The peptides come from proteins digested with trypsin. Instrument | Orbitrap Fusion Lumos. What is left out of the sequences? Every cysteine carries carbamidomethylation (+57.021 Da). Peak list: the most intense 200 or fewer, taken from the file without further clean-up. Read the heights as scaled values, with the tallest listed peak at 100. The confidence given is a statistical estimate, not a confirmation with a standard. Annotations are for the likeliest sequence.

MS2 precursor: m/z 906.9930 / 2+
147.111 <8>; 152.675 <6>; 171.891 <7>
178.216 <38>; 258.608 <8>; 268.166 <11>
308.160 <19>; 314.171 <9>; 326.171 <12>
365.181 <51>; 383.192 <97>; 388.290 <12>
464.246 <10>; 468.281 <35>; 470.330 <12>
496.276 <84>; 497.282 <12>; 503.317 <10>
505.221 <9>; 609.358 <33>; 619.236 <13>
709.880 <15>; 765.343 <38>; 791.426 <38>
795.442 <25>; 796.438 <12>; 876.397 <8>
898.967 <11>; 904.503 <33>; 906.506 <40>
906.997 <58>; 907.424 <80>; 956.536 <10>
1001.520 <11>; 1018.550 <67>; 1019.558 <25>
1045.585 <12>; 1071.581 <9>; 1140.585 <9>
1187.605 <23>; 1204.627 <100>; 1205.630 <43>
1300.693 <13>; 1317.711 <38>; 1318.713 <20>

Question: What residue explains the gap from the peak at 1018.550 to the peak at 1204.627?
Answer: The match is tryptophan (W): gap 186.077, residue mass 186.079.

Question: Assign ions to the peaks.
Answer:
* 147.111 = y1
* 388.290 = y3
* 503.317 = y4
* 791.426 = y7
* 904.503 = y8
* 1018.550 = y9
* 1204.627 = y10
* 1317.711 = y11
* 326.171 = b3
* 383.192 = b4
* 496.276 = b5
* 609.358 = b6
* 795.442 = b7
* 1001.520 = y9-NH3
* 1187.605 = y10-NH3
* 1300.693 = y11-NH3
* 308.160 = b3-H2O
* 365.181 = b4-H2O
* 468.281 = a5
* 906.997 = precursor++
* 497.282 = b5 M+1
* 1019.558 = y9 M+1
* 1205.630 = y10 M+1
* 1318.713 = y11 M+1

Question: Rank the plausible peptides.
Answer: {"[-17.0265]-QITGLLWNLSSNDKLK": "confident"}

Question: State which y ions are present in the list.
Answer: y1, y3, y4, y7, y8, y9, y10 and y11.

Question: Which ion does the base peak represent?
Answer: The m/z 1204.627 peak is y10, meaning the last 10 residues (WNLSSNDKLK), charge 1+.

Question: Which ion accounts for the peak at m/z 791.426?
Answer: That's y7 at m/z 791.426, in other words the last 7 residues (SSNDKLK), charge 1+.

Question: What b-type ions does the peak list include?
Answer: b3, b4, b5, b6 and b7.